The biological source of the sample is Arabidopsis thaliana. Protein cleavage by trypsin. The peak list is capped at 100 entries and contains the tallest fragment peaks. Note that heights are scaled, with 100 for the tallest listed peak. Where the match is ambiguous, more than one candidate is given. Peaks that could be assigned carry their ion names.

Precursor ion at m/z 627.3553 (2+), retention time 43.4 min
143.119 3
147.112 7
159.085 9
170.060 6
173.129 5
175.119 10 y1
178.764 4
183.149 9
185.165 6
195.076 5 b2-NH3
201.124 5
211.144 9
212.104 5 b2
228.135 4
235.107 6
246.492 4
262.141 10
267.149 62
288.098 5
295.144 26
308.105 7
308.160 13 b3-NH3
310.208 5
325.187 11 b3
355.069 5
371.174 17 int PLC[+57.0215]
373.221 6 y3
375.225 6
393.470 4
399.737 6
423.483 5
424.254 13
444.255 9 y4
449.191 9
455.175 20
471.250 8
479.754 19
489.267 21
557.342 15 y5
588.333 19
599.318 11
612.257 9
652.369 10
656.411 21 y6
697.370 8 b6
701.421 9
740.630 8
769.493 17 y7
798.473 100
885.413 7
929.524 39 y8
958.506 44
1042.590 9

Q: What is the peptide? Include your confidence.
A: NPLC[+57.0215]LVLAPTR (confidence 0.99)

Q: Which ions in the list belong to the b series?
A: b2, b3 and b6.

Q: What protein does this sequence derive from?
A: DEAD-box ATP-dependent RNA helicase 53, mitochondrial (RH53, Q9LUW5), residues 178 to 188; number of other genes with the same peptide: 2.